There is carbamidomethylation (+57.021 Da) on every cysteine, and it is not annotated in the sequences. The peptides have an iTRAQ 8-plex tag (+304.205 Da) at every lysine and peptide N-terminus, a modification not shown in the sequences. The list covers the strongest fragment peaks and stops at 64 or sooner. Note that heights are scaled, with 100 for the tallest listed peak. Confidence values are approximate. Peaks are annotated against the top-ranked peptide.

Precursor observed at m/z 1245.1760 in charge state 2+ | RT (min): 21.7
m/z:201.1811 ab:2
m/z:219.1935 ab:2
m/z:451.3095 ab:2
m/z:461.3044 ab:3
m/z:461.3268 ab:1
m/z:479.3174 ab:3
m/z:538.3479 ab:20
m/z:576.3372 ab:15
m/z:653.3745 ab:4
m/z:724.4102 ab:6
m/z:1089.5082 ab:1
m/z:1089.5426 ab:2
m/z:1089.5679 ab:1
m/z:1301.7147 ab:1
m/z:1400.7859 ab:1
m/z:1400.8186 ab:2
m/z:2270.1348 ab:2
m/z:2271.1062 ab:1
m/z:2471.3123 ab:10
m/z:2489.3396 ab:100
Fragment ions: {"y1 +K": 451.3095, "y2 +S": 538.3479, "y3 +N(+0.98)": 653.3745, "y4 +A": 724.4102, "y7 +SYD": 1089.5426, "y9 +LV": 1301.7147, "b2 +RN(+0.98)": 576.3372, "b10": 1400.8186, "parent": 2489.3396}
Top hit: RN(+0.98)GQTLNVLVSYDAN(+0.98)SK [good, 85%]
Share of listed intensity explained: 84%
Cleavages seen: 7 of 16
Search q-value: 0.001
Neutral mass: 2488.337 Da
Stretches of unproven order: R1-N2, G3-V8, L9-V10, S11-D13

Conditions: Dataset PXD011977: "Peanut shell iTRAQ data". Sample from Arachis hypogaea. Protease: trypsin. The measurements were made on TripleTOF 5600.